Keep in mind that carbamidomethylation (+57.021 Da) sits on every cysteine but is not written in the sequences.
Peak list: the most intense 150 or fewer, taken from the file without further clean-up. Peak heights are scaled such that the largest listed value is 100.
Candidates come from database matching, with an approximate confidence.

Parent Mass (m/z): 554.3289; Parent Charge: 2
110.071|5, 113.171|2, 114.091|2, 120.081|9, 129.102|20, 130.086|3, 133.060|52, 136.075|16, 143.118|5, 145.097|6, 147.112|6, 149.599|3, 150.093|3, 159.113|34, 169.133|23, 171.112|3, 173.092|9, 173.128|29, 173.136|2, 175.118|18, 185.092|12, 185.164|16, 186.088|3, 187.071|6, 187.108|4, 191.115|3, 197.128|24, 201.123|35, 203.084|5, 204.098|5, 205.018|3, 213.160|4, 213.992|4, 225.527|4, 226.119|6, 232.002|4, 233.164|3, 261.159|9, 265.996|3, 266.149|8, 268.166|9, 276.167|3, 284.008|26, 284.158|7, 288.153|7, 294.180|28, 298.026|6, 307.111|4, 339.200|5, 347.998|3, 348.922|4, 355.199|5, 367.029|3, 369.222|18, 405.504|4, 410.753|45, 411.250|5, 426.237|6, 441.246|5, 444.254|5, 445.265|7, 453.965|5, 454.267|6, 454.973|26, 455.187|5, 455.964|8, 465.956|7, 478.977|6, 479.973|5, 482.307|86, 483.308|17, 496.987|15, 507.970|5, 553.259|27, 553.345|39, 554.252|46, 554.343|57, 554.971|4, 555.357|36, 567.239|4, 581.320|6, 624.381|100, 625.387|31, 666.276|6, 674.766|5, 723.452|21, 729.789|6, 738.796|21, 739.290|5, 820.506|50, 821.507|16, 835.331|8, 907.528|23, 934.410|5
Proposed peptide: SLSPVAAPPLR
Confidence: 99%
Mods: none
Elemental formula: C50H86N14O14
Precursor error: -1.4 ppm
Protein: Putative RNA-binding protein 15B (RBM15B, Q8NDT2)
Taxon: Homo sapiens
Measured neutral mass: 1106.643 Da
Residues whose order the peaks leave open: S1-L2, P8-L10
Annotated peaks:
143.118: internal-VA-CO
169.133: internal-PV-CO
171.112: internal-VA
173.128: a2
175.118: y1
185.092: internal-SP
197.128: internal-PV
201.123: b2
266.149: internal-APP
268.166: internal-PVA
284.158: internal-SPV
288.153: b3
339.200: internal-PVAA
355.199: internal-SPVA
410.753: y8^2+
445.265: y9-H2O^2+
454.267: y9^2+
482.307: y4
483.308: y4 M+1
624.381: y6
625.387: y6 M+1
723.452: y7
820.506: y8
821.507: y8 M+1
907.528: y9

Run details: The sample is from Homo sapiens. The digesting enzyme was trypsin. The method of fragmentation was HCD.